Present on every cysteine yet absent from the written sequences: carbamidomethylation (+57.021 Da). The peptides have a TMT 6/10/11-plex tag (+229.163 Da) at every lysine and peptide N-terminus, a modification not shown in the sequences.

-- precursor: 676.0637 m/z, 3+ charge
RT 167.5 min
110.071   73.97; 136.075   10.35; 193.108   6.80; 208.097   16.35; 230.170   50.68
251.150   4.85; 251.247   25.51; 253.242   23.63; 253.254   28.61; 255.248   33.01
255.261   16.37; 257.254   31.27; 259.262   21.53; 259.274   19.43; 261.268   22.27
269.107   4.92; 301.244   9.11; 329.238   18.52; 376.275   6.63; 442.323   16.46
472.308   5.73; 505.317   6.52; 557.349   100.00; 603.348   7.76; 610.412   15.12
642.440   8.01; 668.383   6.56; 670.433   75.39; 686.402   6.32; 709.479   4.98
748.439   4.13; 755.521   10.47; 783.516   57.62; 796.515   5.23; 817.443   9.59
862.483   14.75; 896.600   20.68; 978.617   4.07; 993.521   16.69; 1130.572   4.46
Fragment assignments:
y5	748.439
y6	862.483
y7	993.521
y8	1130.572
b1	329.238
b2	442.323
b3	557.349
b4	670.433
b5	783.516
b6	896.600
a1	301.244
a4	642.440
a5	755.521
int LH	251.150
int HM	269.107
int NK	472.308
int MNK	603.348
int NKVD	686.402
imm H	110.071
whole tag	230.170
Peptide: VIDLLLHMNKVDSA 99%
Elemental formula: C85[13C]8H158N20[15N]2O25S; Matched intensity: 62%; Cleavages seen: 9 of 13; Taxon: Mytilus galloprovincialis; Observed mass: 2025.169 Da; Residues whose order the peaks leave open: K10-A14
Probably co-isolated: VLPAVSISYVVYEK (3+, m/z 675.74): y1 376.275, y2 505.317, b4 610.412, y3 668.383, b5 709.479, b6 796.515

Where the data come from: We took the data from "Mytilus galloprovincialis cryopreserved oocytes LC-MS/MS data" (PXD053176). Sample species: Mytilus galloprovincialis. Recorded for this sample: material: oocytes; multiplexed conditions: seawater control, DMSO 1.5 M, ethylene glycol 1.5 M, each cryoprotectant with flash freezing or monitored slow freezing; fraction: 7. The proteins underwent trypsin digestion. The peptides were measured on LTQ Orbitrap Elite.